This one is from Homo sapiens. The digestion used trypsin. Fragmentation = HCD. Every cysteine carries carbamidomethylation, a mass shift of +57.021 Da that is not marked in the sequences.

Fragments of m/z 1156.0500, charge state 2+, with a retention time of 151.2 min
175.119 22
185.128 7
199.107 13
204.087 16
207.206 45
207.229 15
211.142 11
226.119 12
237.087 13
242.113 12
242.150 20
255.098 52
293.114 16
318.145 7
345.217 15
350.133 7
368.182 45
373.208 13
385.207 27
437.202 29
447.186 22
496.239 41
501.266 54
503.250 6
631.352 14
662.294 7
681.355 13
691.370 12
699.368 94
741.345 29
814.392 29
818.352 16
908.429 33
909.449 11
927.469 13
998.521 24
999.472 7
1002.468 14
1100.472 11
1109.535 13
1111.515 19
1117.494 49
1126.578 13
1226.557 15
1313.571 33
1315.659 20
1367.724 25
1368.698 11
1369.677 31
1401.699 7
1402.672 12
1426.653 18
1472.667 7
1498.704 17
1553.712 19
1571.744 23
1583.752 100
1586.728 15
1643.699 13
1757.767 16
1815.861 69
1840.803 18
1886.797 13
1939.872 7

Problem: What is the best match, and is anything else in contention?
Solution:
- (+42.01)-PDLQPGYEGWQALDPTPQEK: very strong

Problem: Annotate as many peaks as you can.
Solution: y4 = 501.27, y6 = 699.37, y7 = 814.39, y8 = 927.47, y9 = 998.52, y10 = 1126.58, y12 = 1369.68, y13 = 1498.70, y16 = 1815.86, y16^2 = 908.43, b2 = 255.10, b3 = 368.18, b4 = 496.24, b11 = 1313.57, y6-18 = 681.36, y10-17 = 1109.54, y13-17^2 = 741.35, b2-18 = 237.09, internal-AL = 185.13, internal-PT = 199.11, internal-QP = 226.12, internal-LQ = 242.15, internal-YE = 293.11, internal-PGY = 318.15, internal-GYE = 350.13, internal-PGYE = 447.19

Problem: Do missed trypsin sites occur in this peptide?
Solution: No missed cleavages.